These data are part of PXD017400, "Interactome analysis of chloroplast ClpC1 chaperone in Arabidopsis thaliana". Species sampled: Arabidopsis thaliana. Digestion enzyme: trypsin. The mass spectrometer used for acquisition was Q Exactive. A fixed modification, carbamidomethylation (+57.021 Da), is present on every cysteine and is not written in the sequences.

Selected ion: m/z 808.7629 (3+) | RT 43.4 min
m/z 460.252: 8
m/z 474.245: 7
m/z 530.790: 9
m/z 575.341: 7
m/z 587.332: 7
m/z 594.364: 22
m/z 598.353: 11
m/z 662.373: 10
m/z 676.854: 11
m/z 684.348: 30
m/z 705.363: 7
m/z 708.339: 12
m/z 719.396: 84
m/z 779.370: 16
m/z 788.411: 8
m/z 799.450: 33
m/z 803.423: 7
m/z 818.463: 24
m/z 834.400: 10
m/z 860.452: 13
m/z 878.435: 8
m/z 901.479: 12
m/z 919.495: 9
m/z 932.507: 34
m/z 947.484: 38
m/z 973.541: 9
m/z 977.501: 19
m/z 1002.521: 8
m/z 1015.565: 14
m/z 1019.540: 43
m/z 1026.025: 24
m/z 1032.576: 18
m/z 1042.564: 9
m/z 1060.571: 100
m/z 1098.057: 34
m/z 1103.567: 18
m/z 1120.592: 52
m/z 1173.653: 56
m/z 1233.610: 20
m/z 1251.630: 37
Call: TVDFKNT[Formyl]LLIMTSNVGSSVIEK, probability 0.55 / [Formyl]-TVDFKNTLLIMTSNVGSSVIEK, probability 0.20 / T[Formyl]VDFKNTLLIMTSNVGSSVIEK, probability 0.15
Neutral mass: 2423.267 Da
Fragment assignments, assuming the first: 1060.571 -> b_9 | 719.396 -> y_7 | 1173.653 -> b_10 | 1120.592 -> y_11 | 1019.540 -> y_10 | 947.484 -> b_8 | 1251.630 -> y_12 | 932.507 -> y_9 | 818.463 -> y_8 | 1233.610 -> y_12-H2O | 1032.576 -> a_9 | 1103.567 -> y_11-NH3 | 662.373 -> y_6 | 834.400 -> b_7 | 1042.564 -> b_9-H2O | 530.790 -> b_9++ | 919.495 -> a_8 | 1002.521 -> y_10-NH3 | 705.363 -> b_6 | 587.332 -> b_10++ | 575.341 -> y_5 | 474.245 -> b_8++